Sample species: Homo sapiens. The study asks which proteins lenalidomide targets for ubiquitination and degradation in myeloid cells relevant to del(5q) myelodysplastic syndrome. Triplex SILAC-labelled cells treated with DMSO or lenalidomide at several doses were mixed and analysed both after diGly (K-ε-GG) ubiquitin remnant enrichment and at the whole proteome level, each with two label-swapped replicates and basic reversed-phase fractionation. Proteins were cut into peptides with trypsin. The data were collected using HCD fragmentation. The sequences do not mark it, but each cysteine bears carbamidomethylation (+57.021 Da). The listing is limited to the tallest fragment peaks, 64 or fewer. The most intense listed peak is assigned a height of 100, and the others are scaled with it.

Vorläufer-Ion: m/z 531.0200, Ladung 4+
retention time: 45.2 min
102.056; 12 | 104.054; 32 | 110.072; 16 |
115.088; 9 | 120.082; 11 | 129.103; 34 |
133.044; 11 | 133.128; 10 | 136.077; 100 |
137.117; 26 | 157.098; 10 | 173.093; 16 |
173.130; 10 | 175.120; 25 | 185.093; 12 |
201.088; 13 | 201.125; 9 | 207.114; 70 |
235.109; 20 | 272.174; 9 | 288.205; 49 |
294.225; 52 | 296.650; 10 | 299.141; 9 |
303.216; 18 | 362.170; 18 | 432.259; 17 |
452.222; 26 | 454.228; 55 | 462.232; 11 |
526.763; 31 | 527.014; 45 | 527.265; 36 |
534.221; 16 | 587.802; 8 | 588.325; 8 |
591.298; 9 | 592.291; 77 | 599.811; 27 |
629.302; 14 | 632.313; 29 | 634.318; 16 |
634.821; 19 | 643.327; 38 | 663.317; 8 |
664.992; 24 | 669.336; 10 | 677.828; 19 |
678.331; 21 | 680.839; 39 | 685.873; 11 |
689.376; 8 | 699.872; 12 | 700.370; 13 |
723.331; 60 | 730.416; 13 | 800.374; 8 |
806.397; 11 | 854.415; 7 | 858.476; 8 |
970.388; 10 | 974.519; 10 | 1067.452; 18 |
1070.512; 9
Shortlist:
1) KGDIVARDEVDSLMCEKR [99%]
PTMs: only the fixed ones
Elemental formula: C86H149N27O31S2
Precursor error: +7.3 ppm
Backbone bonds with an ion: 9 of 17
Protein match: Serine/threonine-protein kinase N2 (PKN2, Q16513)
Order taken from the database: G2-I4, V5-D11
Peak identities: y1 +R = 175.120 | y2 +K = 303.216 | y3 +E = 432.259 | y4 +C = 592.291 | y4^2 = 296.650 | y5 +M = 723.331 | y5^2 = 362.170 | y7^2 +SL = 462.232 | y14^2 = 854.415 | y17^3 +GDI = 664.992 | b11^2 = 599.811 | b12^2 +S = 643.327 | b13^2 +L = 699.872 | b11-NH3^2 = 591.298 | b12-H2O^2 = 634.318 | p-NH3^4 = 526.763 | Imm-E = 102.056 | Imm-M = 104.054 | Imm-C(cam) = 133.044 | p-NH3^4 isotope = 527.014 | p-NH3^4 2nd isotope = 527.265 | b12-H2O^2 isotope = 634.821 | b13^2 isotope = 700.370